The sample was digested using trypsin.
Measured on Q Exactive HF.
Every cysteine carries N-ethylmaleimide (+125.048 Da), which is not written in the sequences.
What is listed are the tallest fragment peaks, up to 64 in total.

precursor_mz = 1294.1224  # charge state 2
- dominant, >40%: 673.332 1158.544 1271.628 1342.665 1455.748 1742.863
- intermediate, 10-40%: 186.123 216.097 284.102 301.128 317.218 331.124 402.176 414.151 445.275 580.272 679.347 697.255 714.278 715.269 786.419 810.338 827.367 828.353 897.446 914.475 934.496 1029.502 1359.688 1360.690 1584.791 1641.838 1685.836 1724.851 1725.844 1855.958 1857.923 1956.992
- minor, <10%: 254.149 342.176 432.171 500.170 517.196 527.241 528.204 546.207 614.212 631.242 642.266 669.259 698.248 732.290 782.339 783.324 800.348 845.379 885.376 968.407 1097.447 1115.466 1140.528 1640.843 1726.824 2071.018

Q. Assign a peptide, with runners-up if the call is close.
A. WNTDNTLGTEIAIEDQICQGLK
How sure: confident

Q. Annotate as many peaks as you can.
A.
1742.863: y15
1342.665: y11
1158.544: y9
673.332: y5
1271.628: y10
1455.748: y12
914.475: y7
1029.502: y8
1584.791: y13
1855.958: y16
1685.836: y14
786.419: y6
715.269: b6-17
301.128: b2
828.353: b7-17
317.218: y3
284.102: b2-17
897.446: y7-17
714.278: b6-18
1725.844: y15-17
445.275: y4
216.097: NT internal
331.124: NTD internal
1956.992: y17
827.367: b7-18
1724.851: y15-18
402.176: b3
732.290: b6
885.376: b8-17
845.379: b7
432.171: TDNT internal
2071.018: y18
1140.528: y9-18
631.242: b5
1115.466: b10-17

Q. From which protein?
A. Non-selective voltage-gated ion channel VDAC2 (Vdac2, P81155), residues 87 to 108.